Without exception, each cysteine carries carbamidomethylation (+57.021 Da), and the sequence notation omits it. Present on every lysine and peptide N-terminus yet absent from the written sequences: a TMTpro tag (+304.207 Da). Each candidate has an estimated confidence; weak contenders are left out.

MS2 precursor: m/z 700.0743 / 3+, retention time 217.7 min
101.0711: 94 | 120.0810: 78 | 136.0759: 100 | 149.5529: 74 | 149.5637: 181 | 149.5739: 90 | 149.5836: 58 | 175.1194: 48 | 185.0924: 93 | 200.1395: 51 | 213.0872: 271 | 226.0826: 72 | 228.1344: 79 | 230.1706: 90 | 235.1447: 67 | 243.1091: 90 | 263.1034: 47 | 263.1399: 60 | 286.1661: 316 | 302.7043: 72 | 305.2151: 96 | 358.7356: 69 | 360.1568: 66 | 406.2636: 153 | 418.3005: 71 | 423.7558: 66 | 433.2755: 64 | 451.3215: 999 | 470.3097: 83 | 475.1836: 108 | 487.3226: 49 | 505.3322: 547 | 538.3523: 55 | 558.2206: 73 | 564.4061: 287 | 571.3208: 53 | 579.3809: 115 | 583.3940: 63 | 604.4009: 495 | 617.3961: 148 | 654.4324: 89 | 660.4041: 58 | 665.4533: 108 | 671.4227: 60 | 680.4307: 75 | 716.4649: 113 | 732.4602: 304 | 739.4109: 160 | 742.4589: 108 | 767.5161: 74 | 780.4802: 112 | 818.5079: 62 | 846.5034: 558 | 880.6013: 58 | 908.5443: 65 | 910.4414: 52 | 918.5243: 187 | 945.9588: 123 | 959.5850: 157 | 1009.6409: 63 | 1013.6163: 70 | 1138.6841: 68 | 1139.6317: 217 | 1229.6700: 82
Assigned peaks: {"y1 +K": 451.3215, "y2 +I": 564.4061, "y3 +T": 665.4533, "y4 +D": 780.4802, "y7 +PDF": 1139.6317, "b1 +T": 406.2636, "b2 +V": 505.3322, "b3 +V": 604.4009, "b4 +Q": 732.4602, "b5 +N": 846.5034, "b6 +I": 959.5850, "b2-H2O": 487.3226, "a5": 818.5079, "internal PD-CO": 185.0924, "internal VQ-CO": 200.1395, "internal PD": 213.0872, "internal VQ": 228.1344, "internal QN": 243.1091, "internal DF": 263.1034, "internal PDF": 360.1568, "internal PDFD": 475.1836, "imm Q": 101.0711, "imm F": 120.0810, "tag ion": 305.2151}
Proposed peptide: TVVQNIPDFDTIK, 0.99
Mods: only the fixed ones; Molecular formula: C83[13C]14H158N18[15N]4O28; Calculated mass: 2097.1967 Da; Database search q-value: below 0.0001; Protein match: Protein kintoun (Dnaaf2, Q8BPI1); Position in protein: 770-782; Species: Mus musculus; Order not fixed by the main ion series: P7-F9

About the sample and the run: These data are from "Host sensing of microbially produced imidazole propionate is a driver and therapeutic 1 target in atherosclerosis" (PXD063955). This sample is of Mus musculus origin. Peptides were generated by digestion with trypsin. Instrument: Orbitrap Fusion (fragmentation by HCD).